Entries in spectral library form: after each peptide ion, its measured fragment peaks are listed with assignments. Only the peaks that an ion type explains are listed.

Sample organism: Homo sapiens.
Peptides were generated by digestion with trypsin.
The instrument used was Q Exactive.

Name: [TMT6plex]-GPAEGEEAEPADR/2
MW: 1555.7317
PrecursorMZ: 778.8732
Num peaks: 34
112.086 16 immonium R-NH3
141.101 16 internal PA-CO
158.092 19 y1-NH3
169.096 17 internal PA
175.118 100 y1
187.071 6 internal EG
201.086 5 internal AE
230.170 99 whole tag
259.196 14 a1
273.118 10 y2-NH3
284.124 14 internal PAD
287.191 30 b1
290.145 6 y2
344.155 5 y3-NH3
427.285 10 a3
441.209 24 y4-NH3
455.280 15 b3
458.235 77 y4
556.327 18 a4
584.322 27 b4
613.248 5 internal PAEGEE
641.345 12 b5
658.314 23 y6
742.393 10 a6
770.385 22 b6
787.358 12 y7
871.433 5 a7
899.428 36 b7
970.467 18 b8
973.417 26 y9
1071.513 16 a9
1099.505 26 b9
1102.468 5 y10
1270.556 8 y12
Probability: 0.99

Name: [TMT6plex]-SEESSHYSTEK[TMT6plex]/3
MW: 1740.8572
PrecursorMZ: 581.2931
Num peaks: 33
110.071 100 immonium H
136.075 15 immonium Y
197.103 3 internal SH-CO
225.098 2 internal SH
230.170 28 whole tag
273.133 3 internal HY-CO
289.207 2 a1
301.129 2 internal HY
317.202 4 b1
376.275 14 y1
418.250 3 a2
434.703 3 b6-H2O²⁺
443.708 2 b6²⁺
446.244 11 b2
487.307 2 y2-H2O
505.318 9 y2
547.291 6 a3
575.286 19 b3
606.365 9 y3
634.323 8 a4
644.307 6 b4-H2O
662.318 27 b4
675.387 2 y4-H2O
693.396 26 y4
713.331 3 y10²⁺
721.355 25 a5
731.339 21 b5-H2O
749.350 36 b5
838.452 2 y5-H2O
856.459 9 y5
858.412 5 a6
868.398 1 b6-H2O
886.411 2 b6
Probability: 0.99

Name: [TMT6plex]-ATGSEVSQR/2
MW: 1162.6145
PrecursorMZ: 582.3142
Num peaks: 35
112.087 10 immonium R-NH3
158.092 16 y1-NH3
159.076 3 internal TG
175.119 54 y1
199.071 5 internal SE-H2O
216.098 17 internal SQ
217.082 6 internal SE
228.097 3 internal TGS-H2O
230.170 85 whole tag
246.109 4 internal TGS
273.212 21 a1
286.151 9 y2-NH3
301.207 28 b1
303.178 7 y2
373.184 12 y3-NH3
374.260 5 a2
375.151 6 internal TGSE
390.209 8 y3
402.255 10 b2
459.276 13 b3
489.277 28 y4
518.313 7 a4
528.298 9 b4-H2O
546.308 28 b4
573.313 9 precursor-H2O²⁺
647.355 37 a5
657.341 6 b5-H2O
675.350 100 b5
705.353 3 y6
746.426 11 a6
762.373 13 y7
774.417 20 b6
843.444 8 b7-H2O
861.453 9 b7
863.419 15 y8
Probability: 0.99

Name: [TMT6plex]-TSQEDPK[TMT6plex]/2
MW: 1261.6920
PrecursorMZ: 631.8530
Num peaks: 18
216.098 2 internal SQ
230.170 77 whole tag
303.222 7 a1
331.217 12 b1
376.275 12 y1
390.256 2 a2
418.249 7 b2
473.328 100 y2
518.313 5 a3
528.298 2 b3-H2O
546.306 7 b3
588.355 2 y3
647.356 7 a4
675.350 11 b4
772.366 2 b5-H2O
773.356 2 b5-NH3
790.376 50 b5
932.491 3 y6
Probability: 0.99

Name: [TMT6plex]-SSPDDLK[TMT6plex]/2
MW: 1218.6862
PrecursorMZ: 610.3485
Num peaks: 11
230.170 100 whole tag
317.202 8 b1
376.275 46 y1
489.359 58 y2
501.286 12 b3
604.386 43 y3
616.313 28 b4
702.388 4 y4-NH3
719.413 20 y4
731.339 23 b5
844.424 3 b6
Probability: 0.95

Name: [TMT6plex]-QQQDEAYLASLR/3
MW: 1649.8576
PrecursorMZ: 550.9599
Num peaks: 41
136.075 100 immonium Y
157.133 6 internal LA-CO
158.092 15 y1-NH3
173.128 13 internal SL-CO
175.119 37 y1
185.128 4 internal LA
201.123 7 internal SL
207.112 6 internal AY-CO
227.066 5 internal DE-H2O
230.170 33 whole tag
235.107 5 internal AY
244.092 4 internal QD
245.076 10 internal DE
249.159 11 internal YL-CO
254.149 7 internal LAS-H2O
271.176 9 y2-NH3
272.160 4 internal LAS
277.154 7 internal YL
288.202 4 y2
330.233 12 a1
348.191 5 internal AYL
358.207 7 y3-NH3
358.228 38 b1
375.234 11 y3
429.245 5 y4-NH3
446.271 44 y4
458.290 5 a2
469.260 4 b2-NH3
486.286 32 b2
559.355 36 y5
614.343 13 b3
712.344 7 b4-NH3
722.418 23 y6
729.371 40 b4
793.455 14 y7
830.418 9 a5
841.386 4 b5-NH3
858.413 28 b5
901.454 7 a6
922.496 4 y8
929.449 17 b6
Probability: 0.99